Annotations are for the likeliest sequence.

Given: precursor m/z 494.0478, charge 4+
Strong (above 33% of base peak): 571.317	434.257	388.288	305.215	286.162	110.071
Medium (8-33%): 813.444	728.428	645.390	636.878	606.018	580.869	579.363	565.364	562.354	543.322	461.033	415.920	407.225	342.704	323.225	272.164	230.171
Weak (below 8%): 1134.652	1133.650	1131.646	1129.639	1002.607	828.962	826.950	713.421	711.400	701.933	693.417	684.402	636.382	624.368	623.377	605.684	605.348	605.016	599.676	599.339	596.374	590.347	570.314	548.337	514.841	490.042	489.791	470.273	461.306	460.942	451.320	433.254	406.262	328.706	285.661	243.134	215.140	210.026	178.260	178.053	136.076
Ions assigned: b2 571.317, b1 434.257, b2²⁺ 286.162, immonium H 110.071, intact tag 305.215, y5²⁺ 645.390, b5³⁺ 415.920, b4²⁺ 407.225, a2 543.322, y4²⁺ 580.869, y2 565.364, y3 728.428, y5-NH3²⁺ 636.878, b3²⁺ 342.704, int(EK[+304.2071]) 562.354, b4 813.444, y5-H2O²⁺ 636.382, immonium Y 136.076, y6²⁺ 701.933, p-NH3⁴⁺ 489.791, int(K[+304.2071]Y) 596.374, b6³⁺ 470.273, a1 406.262, b3 684.402, b5²⁺ 623.377, int(IE) 243.134, p-NH3⁴⁺+i 490.042, y6-NH3²⁺ 693.417, int(IE-CO) 215.140, y3-NH3 711.400, y2-NH3 548.337
Matches: {"[+304.2071]-EHIEK[+304.2071]YK[+304.2071]N": "99%"}
Mass error: +2.9 ppm
Bond coverage: 6 of 7
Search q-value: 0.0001
Precursor neutral mass: 1972.162 Da

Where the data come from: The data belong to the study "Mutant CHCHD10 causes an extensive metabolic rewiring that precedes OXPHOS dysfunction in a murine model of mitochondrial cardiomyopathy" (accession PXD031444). organism=Mus musculus. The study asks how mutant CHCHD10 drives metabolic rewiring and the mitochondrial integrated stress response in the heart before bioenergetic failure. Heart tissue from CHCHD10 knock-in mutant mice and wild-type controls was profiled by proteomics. Experimental condition: material: heart. Digest: trypsin. Tandem mass spectra were obtained on Orbitrap Fusion Lumos by means of HCD fragmentation.